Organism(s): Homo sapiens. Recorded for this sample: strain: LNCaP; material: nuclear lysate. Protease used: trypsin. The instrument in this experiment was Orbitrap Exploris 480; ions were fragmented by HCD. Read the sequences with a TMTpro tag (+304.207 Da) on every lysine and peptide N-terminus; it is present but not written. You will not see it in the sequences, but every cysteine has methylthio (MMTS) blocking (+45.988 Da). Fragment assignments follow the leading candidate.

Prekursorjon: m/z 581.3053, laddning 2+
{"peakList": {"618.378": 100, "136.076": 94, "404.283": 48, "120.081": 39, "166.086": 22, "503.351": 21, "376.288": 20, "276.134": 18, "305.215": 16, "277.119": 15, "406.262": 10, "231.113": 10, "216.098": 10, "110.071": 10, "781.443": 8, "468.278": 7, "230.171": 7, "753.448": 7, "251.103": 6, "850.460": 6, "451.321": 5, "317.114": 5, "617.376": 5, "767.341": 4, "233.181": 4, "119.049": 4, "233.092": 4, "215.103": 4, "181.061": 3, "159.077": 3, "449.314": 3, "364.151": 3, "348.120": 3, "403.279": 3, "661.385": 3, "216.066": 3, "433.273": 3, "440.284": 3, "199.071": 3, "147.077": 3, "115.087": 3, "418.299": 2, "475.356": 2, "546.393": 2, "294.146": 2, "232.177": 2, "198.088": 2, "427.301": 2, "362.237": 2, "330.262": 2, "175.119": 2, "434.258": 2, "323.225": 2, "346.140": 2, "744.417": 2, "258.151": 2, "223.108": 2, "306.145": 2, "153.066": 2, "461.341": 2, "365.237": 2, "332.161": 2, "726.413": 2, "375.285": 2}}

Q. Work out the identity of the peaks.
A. 120.08 F immonium, 136.08 Y immonium, 166.09 y1, 198.09 int. SQ-H2O, 215.10 int. VD, 216.10 int. SQ, 223.11 int. YS-CO, 233.09 int. YS-H2O, 251.10 int. YS, 276.13 y2-H2O, 277.12 y2-NH3, 294.15 y2, 305.22 tag ion, 364.15 y3-NH3, 376.29 a1, 404.28 b1, 475.36 a2, 503.35 b2, 618.38 b3, 753.45 a4, 781.44 b4, 850.46 b5-H2O

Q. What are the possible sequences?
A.
- VVDYSQF - 0.98

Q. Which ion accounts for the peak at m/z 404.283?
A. The ion observed at m/z 404.283 is b1. It represents the first residue (V), charge 1+.